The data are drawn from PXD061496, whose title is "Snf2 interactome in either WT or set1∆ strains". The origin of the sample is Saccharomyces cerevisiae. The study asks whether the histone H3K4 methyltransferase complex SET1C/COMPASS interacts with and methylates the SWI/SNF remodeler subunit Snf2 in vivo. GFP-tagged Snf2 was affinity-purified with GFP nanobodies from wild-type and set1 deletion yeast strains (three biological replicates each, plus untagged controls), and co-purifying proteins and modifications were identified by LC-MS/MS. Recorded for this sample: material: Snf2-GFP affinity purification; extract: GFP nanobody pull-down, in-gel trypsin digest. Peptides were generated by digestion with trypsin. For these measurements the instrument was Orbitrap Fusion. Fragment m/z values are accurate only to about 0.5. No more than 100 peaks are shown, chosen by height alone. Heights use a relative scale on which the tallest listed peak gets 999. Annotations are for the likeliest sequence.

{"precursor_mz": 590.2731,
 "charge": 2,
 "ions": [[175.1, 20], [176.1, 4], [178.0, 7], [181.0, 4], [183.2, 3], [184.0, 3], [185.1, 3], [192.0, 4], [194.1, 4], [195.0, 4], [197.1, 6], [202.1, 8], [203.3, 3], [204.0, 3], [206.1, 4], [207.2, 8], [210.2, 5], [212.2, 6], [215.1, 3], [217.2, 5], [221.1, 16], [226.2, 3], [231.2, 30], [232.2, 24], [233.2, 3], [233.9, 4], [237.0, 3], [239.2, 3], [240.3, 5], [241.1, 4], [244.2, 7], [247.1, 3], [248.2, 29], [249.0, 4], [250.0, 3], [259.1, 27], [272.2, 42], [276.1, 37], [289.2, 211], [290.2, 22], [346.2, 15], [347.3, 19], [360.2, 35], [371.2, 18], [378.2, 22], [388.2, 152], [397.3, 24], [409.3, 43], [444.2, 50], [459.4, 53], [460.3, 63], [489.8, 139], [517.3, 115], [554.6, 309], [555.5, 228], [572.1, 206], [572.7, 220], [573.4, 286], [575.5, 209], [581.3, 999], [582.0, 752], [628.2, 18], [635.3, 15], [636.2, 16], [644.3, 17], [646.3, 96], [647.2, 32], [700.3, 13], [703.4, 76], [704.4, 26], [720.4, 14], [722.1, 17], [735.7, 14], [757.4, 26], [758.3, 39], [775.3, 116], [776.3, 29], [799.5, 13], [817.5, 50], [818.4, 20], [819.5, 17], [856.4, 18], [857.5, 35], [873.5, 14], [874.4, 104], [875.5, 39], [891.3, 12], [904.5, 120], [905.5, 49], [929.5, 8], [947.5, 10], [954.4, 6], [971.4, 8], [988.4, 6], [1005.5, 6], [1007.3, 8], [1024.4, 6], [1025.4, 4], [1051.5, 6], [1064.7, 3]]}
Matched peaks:
y2 289.2
y3 388.2
y4 517.3
y5 703.4
y6 817.5
y6²⁺ 409.3
y7 904.5
b2 276.1
y2-NH3 272.2
b2-NH3 259.1
b4-NH3 460.3
b5-NH3 646.3
b6-NH3 775.3
b7-NH3 874.4
a2 248.2
prec-H2O²⁺ 581.3
b5-NH3 iso1 647.2
y5 iso1 704.4
b6-NH3 iso1 776.3
y6 iso1 818.4
b7-NH3 iso1 875.5
y7 iso1 905.5
Candidate: QFSNE[Carbamidomethyl]EVNR
Estimated confidence: moderate